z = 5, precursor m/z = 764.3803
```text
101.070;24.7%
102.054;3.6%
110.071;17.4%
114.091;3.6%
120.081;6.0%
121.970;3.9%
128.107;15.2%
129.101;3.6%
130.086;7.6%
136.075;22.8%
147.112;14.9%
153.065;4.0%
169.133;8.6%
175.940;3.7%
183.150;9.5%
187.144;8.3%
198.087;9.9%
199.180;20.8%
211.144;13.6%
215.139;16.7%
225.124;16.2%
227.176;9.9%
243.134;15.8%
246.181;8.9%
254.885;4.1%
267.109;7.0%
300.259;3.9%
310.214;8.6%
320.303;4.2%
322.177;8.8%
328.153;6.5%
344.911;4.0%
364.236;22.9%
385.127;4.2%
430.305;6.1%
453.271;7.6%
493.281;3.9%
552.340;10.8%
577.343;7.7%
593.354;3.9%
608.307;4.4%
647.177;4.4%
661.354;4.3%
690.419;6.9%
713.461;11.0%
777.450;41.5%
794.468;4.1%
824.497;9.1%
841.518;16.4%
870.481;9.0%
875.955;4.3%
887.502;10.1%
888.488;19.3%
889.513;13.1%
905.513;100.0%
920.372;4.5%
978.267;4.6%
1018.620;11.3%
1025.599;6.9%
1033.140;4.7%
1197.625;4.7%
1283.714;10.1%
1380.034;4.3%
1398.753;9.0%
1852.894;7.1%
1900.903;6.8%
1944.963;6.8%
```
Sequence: IIHEDGYSEEEC(cam)RQYRAVVYSNTIQSIM(ox)AIVK
Confidence: 90%
Also possible: n/a
Modified residues: carbamidomethylation on C12 and oxidation on M28
Elemental formula: C165H261N45O55S2
Theoretical neutral mass: 3816.8451 Da
Precursor error: +5.2 ppm
Intensity explained: 59%
Neutral mass: 3816.865 Da
Residues whose order the peaks leave open: G6-I24, A29-I30
Annotated peaks:
- Imm-Q, 101.070
- Imm-E, 102.054
- Imm-H, 110.071
- y1-H2O, 129.101
- y1-NH3, 130.086
- Imm-Y, 136.075
- y1, 147.112
- TI-CO internal, 187.144
- a2, 199.180
- TI internal, 215.139
- b2, 227.176
- y2, 246.181
- HE internal, 267.109
- b3, 364.236
- y4, 430.305
- b4, 493.281
- y5, 577.343
- b5, 608.307
- y6, 690.419
- y7-CH4SO, 713.461
- y7, 777.450
- y8-CH4SO, 841.518
- y8-H2O, 887.502
- y8-NH3, 888.488
- y8, 905.513
- y31^2, 1852.894

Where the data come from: Origin (species): Homo sapiens. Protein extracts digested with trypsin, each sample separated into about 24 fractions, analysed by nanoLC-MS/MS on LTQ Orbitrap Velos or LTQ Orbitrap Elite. The digestion used trypsin. Fragment ions were generated by HCD.